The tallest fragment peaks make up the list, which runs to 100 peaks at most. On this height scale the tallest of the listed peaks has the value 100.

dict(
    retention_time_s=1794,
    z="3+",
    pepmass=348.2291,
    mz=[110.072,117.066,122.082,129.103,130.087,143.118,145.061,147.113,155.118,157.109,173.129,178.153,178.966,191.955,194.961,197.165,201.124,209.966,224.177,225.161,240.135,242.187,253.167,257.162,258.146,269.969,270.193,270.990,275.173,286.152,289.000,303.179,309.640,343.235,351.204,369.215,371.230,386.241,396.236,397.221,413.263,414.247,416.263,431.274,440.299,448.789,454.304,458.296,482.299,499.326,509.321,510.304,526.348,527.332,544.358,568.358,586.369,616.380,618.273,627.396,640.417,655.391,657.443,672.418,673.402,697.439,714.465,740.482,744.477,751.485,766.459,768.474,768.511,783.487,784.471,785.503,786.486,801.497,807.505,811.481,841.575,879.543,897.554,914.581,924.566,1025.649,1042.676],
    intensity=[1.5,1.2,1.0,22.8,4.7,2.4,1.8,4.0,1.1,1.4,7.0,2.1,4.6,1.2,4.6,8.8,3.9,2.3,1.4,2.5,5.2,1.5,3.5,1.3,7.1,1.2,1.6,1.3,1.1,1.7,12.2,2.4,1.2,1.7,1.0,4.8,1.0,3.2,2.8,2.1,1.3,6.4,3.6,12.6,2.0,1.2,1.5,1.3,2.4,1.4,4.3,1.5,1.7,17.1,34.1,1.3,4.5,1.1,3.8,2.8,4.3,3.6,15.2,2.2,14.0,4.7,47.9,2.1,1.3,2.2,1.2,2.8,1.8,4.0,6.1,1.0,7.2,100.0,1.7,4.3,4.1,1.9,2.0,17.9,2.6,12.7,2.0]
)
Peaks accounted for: 147.11 (y1 +K); 275.17 (y2 +Q); 431.27 (y3 +R); 544.36 (y4 +L); 657.44 (y5 +L); 714.47 (y6 +G); 801.50 (y7 +S); 914.58 (y8 +L); 242.19 (b2 +KL); 386.24 (b4 +SG); 499.33 (b5 +L); 768.51 (b7 +LR); 448.79 (b8^2 +Q); 129.10 (y1-H2O); 130.09 (y1-NH3); 257.16 (y2-H2O); 258.15 (y2-NH3); 413.26 (y3-H2O); 414.25 (y3-NH3); 526.35 (y4-H2O); 527.33 (y4-NH3); 640.42 (y5-NH3); 697.44 (y6-NH3); 783.49 (y7-H2O); 784.47 (y7-NH3); 897.55 (y8-NH3); 224.18 (b2-H2O); 225.16 (b2-NH3); 369.22 (b4-NH3); 482.30 (b5-NH3); 751.49 (b7-NH3); 879.54 (b8-NH3); 1042.68 (parent); 117.07 (int SG-CO); 145.06 (int SG); 173.13 (int LS-CO); 201.12 (int LS); 270.19 (int LR); 371.23 (int LSGL); 440.30 (int GLLR)
Rank 1: KLSGLLRQK
Certainty: high
PTMs: none | Chemical formula: C46H87N15O12 | Precursor mass error: -0.4 ppm | Matched intensity: 70% | Cleavages seen: 8 of 8 | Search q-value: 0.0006

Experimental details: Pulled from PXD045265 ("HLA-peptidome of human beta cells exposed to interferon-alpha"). The sample was obtained from Homo sapiens. Immunopeptidomics of the human ECN90 beta-cell line, resting or exposed to interferon-alpha, to see how the cytokine changes the HLA class I peptide repertoire. Only interferon-alpha-treated runs are present in this subset, with biological replicates split into odd and even HPLC fractions. Digestion protocol: none (no protease). Spectrometer: Q Exactive HF.